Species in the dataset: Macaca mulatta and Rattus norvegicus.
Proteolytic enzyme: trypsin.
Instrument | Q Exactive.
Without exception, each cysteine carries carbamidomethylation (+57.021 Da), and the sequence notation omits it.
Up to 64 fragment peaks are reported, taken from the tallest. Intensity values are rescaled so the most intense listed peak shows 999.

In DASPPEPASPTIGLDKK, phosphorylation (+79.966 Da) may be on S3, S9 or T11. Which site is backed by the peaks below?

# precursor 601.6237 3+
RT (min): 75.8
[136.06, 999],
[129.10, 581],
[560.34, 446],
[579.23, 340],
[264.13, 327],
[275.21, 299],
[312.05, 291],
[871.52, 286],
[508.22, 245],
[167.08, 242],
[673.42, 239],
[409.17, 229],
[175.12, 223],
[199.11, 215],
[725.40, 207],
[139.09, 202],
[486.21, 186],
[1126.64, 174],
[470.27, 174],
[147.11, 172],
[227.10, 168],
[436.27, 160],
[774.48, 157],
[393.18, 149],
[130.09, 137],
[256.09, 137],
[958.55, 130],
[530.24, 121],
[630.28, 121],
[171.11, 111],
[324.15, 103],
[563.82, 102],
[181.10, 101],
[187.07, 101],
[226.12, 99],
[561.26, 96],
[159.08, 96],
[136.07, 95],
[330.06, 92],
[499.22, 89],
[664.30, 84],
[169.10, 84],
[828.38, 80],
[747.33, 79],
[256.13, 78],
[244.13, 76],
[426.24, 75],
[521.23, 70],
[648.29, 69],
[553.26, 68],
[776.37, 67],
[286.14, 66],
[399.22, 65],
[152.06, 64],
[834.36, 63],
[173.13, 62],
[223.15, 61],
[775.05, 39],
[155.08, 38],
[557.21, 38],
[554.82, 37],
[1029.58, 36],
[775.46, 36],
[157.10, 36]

There is a fit between y14++ at 725.40, y9 at 958.55 and y11 at 1126.64 and S3, and none between y14++ at 725.40, y9 at 958.55 and y11 at 1126.64 and S9. S3 fits y14++ at 725.40, y8 at 871.52 and y11 at 1126.64; the alternative, T11, fails to. It is on S3, making the peptide DAS[Phospho]PPEPASPTIGLDKK.

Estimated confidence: 99%
Explained peaks: y1-H2O at 129.10, y5 at 560.34, y2 at 275.21, y8 at 871.52, y6 at 673.42, y14++ at 725.40, y11 at 1126.64, y1 at 147.11, y8++ at 436.27, y7 at 774.48, y1-NH3 at 130.09, b3-H3PO4 at 256.09, y9 at 958.55, int(PPE) at 324.15, y11++ at 563.82, b2 at 187.07, a2 at 159.08, b8-H3PO4 at 747.33, int(PAS) at 256.13, int(SPT) at 286.14, int(SPTI) at 399.22, b9-H3PO4 at 834.36, y11-H2O++ at 554.82, y10 at 1029.58